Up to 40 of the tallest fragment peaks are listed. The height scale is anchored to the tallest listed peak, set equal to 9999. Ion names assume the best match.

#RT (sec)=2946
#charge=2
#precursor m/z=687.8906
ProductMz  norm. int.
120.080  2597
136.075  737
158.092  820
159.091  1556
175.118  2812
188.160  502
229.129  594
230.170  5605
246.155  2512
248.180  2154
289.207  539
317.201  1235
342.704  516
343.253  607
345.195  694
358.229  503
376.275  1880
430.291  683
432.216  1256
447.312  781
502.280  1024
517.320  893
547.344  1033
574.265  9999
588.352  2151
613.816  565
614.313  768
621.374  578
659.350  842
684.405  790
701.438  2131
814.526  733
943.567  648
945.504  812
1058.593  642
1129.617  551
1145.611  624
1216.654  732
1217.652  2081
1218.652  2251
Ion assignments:
* 158.092 = y1-NH3
* 175.118 = y1
* 229.129 = y2-NH3
* 230.170 = whole tag
* 246.155 = y2
* 289.207 = a1
* 317.201 = b1
* 430.291 = b2
* 432.216 = y4
* 517.320 = b3
* 588.352 = b4
* 701.438 = b5
* 814.526 = b6
* 943.567 = b7
* 945.504 = y9
* 1058.593 = y10
* 1129.617 = b9
Rank 1: [+229.1629]-SLSAILEGEAR
Match confidence: very strong
Modifications: a TMT 6/10/11-plex tag on the N-terminus
Calculated mass: 1373.7717 Da
Mass error: -3.7 ppm
Explained intensity: 42%
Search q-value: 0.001
Termini: one end was not made by the enzyme

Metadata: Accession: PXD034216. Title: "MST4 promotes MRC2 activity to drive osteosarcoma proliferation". The sample was sourced from Homo sapiens. Enzyme: trypsin. Spectra were recorded on Orbitrap Fusion using HCD fragmentation.